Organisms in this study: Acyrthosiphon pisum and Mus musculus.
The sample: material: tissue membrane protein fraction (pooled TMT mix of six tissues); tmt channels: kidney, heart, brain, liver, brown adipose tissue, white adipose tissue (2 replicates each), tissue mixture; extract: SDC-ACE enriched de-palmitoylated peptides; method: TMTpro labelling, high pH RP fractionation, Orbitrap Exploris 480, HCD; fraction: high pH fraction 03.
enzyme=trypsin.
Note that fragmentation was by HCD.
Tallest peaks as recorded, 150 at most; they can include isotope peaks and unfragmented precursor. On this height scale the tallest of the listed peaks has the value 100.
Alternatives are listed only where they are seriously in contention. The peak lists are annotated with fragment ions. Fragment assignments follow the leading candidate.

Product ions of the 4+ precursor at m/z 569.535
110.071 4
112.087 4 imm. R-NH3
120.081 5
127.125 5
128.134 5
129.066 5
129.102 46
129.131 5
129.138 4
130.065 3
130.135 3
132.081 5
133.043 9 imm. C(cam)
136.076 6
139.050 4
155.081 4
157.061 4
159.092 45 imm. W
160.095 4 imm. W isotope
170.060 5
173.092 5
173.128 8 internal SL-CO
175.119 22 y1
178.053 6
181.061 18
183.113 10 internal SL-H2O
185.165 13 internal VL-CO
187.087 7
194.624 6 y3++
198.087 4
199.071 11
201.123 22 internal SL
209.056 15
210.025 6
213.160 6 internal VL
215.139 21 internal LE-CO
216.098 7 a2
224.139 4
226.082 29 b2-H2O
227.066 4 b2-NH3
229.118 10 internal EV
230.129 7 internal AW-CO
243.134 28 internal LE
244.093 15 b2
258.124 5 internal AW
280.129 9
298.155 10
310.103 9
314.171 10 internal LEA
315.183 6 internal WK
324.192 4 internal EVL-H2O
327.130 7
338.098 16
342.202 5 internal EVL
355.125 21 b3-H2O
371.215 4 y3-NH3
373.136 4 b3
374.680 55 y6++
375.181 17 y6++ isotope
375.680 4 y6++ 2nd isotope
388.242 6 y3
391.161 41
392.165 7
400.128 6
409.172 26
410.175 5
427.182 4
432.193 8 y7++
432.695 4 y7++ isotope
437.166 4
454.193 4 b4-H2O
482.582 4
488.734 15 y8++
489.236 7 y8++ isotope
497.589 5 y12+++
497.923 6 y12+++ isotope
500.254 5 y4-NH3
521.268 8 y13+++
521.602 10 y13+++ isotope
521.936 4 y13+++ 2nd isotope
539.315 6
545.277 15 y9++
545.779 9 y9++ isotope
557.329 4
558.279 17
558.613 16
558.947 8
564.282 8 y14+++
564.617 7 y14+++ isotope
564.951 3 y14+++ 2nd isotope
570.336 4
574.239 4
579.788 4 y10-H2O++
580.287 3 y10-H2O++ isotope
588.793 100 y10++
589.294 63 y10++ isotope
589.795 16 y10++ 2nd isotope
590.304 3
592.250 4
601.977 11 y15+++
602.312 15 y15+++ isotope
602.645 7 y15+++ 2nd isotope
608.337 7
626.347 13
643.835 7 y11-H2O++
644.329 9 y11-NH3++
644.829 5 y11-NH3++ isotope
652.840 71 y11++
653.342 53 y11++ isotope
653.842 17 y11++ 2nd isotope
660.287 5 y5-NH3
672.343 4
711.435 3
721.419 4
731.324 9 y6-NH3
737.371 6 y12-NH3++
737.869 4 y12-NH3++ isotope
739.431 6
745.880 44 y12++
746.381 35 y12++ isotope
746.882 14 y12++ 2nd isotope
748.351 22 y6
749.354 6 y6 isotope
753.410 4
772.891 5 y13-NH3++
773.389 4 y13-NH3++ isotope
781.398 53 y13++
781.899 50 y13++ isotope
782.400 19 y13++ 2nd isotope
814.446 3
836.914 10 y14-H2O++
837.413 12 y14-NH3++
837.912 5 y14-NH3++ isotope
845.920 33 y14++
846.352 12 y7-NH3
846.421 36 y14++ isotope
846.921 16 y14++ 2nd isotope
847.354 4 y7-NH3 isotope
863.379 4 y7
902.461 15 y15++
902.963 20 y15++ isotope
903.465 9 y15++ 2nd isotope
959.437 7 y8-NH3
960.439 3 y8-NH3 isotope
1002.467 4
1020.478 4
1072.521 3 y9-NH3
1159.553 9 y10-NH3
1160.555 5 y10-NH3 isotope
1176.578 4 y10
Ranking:
1. ENEVLEAWKSLLDAC[Carbamidomethyl]EGRR | 0.99
Chemical formula: C96H155N29O33S
Bonds covered: 14 of 18
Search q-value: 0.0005
Neutral mass: 2274.111 Da
Residues the ladder does not order: E1-N2, A14-E16, G17-R18